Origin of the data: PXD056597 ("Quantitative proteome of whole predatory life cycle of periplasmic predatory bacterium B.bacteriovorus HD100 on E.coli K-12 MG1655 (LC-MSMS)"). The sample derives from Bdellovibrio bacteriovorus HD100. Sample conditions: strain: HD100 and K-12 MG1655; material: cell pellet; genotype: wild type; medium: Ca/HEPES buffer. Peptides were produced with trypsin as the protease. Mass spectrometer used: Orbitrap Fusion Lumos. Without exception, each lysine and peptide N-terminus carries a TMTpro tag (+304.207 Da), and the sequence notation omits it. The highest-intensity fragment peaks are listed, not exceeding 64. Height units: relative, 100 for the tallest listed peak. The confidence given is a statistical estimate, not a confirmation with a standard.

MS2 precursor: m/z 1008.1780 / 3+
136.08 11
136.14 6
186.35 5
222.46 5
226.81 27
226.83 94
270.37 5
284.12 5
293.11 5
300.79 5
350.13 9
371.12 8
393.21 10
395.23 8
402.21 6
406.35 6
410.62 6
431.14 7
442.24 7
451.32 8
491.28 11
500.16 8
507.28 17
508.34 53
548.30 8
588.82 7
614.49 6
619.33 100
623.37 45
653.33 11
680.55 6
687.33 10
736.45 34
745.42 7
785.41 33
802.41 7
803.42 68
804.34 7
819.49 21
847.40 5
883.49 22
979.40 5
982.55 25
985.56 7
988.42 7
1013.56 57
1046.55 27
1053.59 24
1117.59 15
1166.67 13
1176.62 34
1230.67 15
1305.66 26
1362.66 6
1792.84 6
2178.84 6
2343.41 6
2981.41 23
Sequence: GEGAPSPIYEGEDSVIAYM(+15.99)LDGK (prob. 0.99)
Modified residues: oxidation on M19
Elemental formula: C121[13C]14H210N26[15N]4O45S
Explained intensity: 69%
Backbone bonds with an ion: 15 of 22
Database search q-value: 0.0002
Protein's organism: Bdellovibrio bacteriovorus
Observed mass: 3021.512 Da
Peaks accounted for:
136.08,imm. Y
293.11,int. YE
350.13,int. YEG
395.23,int. PSPI
431.14,int. EGED
442.24,y5++
451.32,y1
491.28,b2
508.34,y2
548.30,b3
619.33,b4
623.37,y3
687.33,int. PSPIYE
736.45,y4
785.41,b6-H2O
803.42,b6
819.49,y5-CH4SO
883.49,y5
982.55,y6-CH4SO
985.56,a8
1013.56,b8
1046.55,y6
1053.59,y7-CH4SO
1117.59,y7
1166.67,y8-CH4SO
1176.62,b9
1230.67,y8
1305.66,b10
1792.84,b15